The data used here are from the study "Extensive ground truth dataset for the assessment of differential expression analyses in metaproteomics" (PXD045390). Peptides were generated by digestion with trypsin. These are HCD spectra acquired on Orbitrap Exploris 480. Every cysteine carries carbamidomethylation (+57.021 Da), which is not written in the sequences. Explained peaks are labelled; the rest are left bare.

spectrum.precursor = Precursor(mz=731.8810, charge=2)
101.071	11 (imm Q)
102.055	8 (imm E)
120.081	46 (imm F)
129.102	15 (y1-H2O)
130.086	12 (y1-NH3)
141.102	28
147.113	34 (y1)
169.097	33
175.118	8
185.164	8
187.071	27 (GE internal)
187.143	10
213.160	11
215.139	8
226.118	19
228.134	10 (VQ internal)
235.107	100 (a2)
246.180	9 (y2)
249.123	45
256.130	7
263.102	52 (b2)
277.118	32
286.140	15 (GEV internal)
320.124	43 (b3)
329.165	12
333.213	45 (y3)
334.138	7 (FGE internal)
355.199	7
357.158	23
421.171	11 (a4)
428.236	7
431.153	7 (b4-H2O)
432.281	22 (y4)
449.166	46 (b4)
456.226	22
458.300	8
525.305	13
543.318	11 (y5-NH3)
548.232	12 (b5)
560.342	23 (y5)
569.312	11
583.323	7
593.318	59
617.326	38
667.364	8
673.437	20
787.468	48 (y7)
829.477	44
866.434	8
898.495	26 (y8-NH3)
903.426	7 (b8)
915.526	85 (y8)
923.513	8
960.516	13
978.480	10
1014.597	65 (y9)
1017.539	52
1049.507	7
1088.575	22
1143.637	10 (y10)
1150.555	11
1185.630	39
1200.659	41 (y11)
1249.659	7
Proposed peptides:
#1 DFGEVQNLQVSVK (99%)
PTMs: none
Formula: C64H103N17O22
Calculated mass: 1461.7464 Da
Mass error: +0.7 ppm
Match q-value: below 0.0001
Measured neutral mass: 1461.747 Da
Likely also present: FEPAGMVIGNDAIK [z=2] - b2 277.118, y6 617.326, y8 829.477, y9 960.516, y10 1017.539, y11 1088.575, y12 1185.630